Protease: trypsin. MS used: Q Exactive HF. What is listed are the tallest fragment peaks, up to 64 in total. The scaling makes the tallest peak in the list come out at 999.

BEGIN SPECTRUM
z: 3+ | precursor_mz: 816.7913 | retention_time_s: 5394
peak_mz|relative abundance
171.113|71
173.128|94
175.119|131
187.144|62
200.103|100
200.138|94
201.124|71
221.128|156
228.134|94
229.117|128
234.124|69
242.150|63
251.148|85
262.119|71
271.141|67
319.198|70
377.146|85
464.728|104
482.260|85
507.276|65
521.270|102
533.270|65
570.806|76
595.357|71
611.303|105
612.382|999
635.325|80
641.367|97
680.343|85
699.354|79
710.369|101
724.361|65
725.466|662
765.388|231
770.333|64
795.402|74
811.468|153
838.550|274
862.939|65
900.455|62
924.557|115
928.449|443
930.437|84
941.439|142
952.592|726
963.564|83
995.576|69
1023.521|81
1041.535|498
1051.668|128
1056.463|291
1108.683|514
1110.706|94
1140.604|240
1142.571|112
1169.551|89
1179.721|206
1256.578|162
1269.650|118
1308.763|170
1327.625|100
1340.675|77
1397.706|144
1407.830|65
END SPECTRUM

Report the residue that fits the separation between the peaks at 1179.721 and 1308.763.
Gap of 129.042 observed, consistent with residue mass 129.043 for glutamate (E).

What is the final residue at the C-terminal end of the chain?
Arginine, R.

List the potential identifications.
- IHGAGTIDYLVEAGVNILPNLLR: 0.99

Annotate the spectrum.
175.119,y1+
200.138,int(NI-CO)
201.124,int(ID-CO)
228.134,int(NI)
229.117,int(ID)
251.148,b2+
271.141,int(GVN)
464.728,b9++
521.270,b10++
570.806,b11++
595.357,y5-NH3+
612.382,y5+
635.325,b12++
699.354,b14++
725.466,y6+
765.388,b8+
838.550,y7+
900.455,a9+
928.449,b9+
952.592,y8+
1023.521,b10-H2O+
1041.535,b10+
1051.668,y9+
1108.683,y10+
1140.604,b11+
1179.721,y11+
1269.650,b12+
1308.763,y12+
1340.675,b13+
1397.706,b14+
1407.830,y13+
Likely also present: IGIASQALGIAQASLDC[Carbamidomethyl]AVEYATK, 3+, precursor 817.43. Ions: b2+ 171.113, y3+ 319.198, y4+ 482.260, y5+ 611.303, y6+ 710.369, b9+ 811.468, y8+ 941.439, y9+ 1056.463, y10+ 1169.551, y11+ 1256.578, y12+ 1327.625